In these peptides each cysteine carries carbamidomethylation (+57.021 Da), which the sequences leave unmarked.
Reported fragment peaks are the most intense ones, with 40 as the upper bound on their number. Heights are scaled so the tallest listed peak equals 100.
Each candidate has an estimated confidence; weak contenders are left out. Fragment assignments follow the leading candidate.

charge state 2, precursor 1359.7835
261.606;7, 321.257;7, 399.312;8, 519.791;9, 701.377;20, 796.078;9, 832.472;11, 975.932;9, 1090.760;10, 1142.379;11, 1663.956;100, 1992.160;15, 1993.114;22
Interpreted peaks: 701.38 = y6, 832.47 = y16^2+, 1992.16 = y19, 1663.96 = b16
Candidate: LANITTINTLPPTLLSAGILPQMVAR
Reliability: about even
Not ruled out: nothing close
Measured neutral mass: 2717.552 Da

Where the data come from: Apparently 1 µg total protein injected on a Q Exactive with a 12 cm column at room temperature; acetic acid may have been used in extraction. Proteins were subjected to digestion with trypsin. Fragmentation | HCD.